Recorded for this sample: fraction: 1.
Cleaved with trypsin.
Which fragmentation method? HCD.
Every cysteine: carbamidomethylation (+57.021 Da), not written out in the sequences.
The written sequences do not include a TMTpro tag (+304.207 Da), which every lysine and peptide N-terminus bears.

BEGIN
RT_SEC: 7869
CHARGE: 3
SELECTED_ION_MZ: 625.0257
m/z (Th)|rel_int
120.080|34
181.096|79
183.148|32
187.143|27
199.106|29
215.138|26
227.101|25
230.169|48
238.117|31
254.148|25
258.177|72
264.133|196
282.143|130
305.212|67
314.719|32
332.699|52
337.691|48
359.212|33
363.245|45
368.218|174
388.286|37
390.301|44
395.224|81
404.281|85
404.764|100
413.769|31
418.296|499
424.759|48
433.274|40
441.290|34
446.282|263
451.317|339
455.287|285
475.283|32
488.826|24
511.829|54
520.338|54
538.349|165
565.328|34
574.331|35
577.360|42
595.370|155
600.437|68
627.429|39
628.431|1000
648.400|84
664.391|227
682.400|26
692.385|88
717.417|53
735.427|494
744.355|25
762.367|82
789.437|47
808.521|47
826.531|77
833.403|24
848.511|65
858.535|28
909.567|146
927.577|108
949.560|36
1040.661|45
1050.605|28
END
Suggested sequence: IPLPTTLAS[+79.9663]GSK (confidence 99%)
PTMs: phosphorylation on S9
Precursor error: -3.5 ppm
Share of listed intensity explained: 66%
Bond coverage: 9 of 11
Measured neutral mass: 1872.055 Da
Order not fixed by the main ion series: P2-L3, P4-T5
Labelled peaks: 451.317 = y1 | 538.349 = y2 | 595.370 = y3 | 762.367 = y4 | 833.403 = y5 | 418.296 = b1 | 628.431 = b3 | 826.531 = b5 | 927.577 = b6 | 1040.661 = b7 | 520.338 = y2-H2O | 577.360 = y3-H2O | 664.391 = y4-H3PO4 | 744.355 = y4-H2O | 332.699 = y4-H3PO4^2 | 735.427 = y5-H3PO4 | 368.218 = y5-H3PO4^2 | 848.511 = y6-H3PO4 | 424.759 = y6-H3PO4^2 | 949.560 = y7-H3PO4 | 475.283 = y7-H3PO4^2 | 1050.605 = y8-H3PO4 | 574.331 = y9-H3PO4^2 | 808.521 = b5-H2O | 909.567 = b6-H2O | 390.301 = a1 | 600.437 = a3 | 181.096 = int PT-H2O | 187.143 = int TL-CO | 199.106 = int PT | 215.138 = int TL | 305.212 = intact tag